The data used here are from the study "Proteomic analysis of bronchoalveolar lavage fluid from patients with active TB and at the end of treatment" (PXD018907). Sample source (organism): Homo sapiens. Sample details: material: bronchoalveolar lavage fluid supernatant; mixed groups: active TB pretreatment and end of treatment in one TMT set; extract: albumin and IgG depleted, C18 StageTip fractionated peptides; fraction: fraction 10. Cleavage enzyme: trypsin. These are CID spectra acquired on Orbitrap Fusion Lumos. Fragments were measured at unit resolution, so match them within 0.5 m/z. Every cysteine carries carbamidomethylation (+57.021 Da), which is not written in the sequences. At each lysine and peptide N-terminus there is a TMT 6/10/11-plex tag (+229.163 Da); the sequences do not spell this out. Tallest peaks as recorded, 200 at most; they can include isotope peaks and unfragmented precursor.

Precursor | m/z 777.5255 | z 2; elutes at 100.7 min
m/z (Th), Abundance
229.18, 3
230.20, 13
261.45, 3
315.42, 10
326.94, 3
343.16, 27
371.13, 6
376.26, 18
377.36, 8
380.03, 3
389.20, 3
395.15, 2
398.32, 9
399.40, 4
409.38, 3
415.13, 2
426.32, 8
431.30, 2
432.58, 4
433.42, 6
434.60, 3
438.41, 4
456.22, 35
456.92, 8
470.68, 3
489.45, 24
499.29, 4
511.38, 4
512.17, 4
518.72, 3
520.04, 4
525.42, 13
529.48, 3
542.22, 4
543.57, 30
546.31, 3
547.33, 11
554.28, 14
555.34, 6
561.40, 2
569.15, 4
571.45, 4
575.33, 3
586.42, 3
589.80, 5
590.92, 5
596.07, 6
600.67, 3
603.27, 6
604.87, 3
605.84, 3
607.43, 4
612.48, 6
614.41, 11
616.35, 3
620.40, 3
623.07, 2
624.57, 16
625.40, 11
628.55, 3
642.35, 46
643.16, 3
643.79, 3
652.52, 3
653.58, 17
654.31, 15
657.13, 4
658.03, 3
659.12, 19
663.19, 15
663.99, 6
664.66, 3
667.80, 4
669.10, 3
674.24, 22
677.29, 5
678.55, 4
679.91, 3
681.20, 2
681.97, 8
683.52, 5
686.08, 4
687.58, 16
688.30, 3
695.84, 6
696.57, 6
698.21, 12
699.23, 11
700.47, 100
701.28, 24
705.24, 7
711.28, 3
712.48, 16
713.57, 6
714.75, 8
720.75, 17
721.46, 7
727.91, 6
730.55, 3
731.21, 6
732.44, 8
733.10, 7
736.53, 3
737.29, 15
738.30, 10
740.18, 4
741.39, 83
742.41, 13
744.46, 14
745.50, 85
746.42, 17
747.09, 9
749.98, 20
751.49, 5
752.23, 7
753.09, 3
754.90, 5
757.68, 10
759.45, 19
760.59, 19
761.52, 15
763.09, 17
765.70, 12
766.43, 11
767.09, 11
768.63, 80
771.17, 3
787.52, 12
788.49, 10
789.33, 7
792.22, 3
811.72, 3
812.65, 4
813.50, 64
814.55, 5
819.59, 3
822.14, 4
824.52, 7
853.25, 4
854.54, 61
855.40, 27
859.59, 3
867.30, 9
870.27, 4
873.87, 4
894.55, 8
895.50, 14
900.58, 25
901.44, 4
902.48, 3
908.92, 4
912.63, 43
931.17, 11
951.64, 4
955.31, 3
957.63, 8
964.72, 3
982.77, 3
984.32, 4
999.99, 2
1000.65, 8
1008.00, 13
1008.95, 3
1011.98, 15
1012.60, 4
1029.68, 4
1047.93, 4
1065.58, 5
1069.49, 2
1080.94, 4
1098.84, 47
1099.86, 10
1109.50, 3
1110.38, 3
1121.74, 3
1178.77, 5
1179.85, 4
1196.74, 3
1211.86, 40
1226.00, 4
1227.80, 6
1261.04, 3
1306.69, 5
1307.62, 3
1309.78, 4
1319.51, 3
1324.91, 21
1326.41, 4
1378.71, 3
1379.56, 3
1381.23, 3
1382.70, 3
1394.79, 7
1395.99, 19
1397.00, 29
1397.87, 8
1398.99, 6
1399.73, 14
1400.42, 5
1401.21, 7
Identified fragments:
| m/z | ion |
|---|---|
| 315.42 | a1 |
| 343.16 | b1 |
| 376.26 | y1 |
| 438.41 | b2-18 |
| 456.22 | b2 |
| 456.92 | y6(2+) |
| 489.45 | y2 |
| 525.42 | b3-18 |
| 543.57 | b3 |
| 614.41 | a4 |
| 624.57 | b4-18 |
| 642.35 | b4 |
| 643.16 | b4 13C |
| 700.47 | y4 |
| 701.28 | y4 13C |
| 741.39 | b5 |
| 742.41 | b5 13C |
| 768.63 | precursor-18(2+) |
| 813.50 | y5 |
| 814.55 | y5 13C |
| 854.54 | b6 |
| 855.40 | b6 13C |
| 912.63 | y6 |
| 951.64 | b7 |
| 1098.84 | y8 |
| 1099.86 | y8 13C |
| 1178.77 | b9 |
| 1179.85 | b9 13C |
| 1211.86 | y9 |
Interpretation: LLSVVLPNIK
Estimated confidence: almost certain
Molecular formula: C68[13C]8H134N14[15N]2O17; Monoisotopic mass: 1553.0322 Da; Precursor error: +2.7 ppm; Matched intensity: 41%; Cleavages seen: 9 of 9; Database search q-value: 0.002; Species: Homo sapiens; Observed mass: 1553.036 Da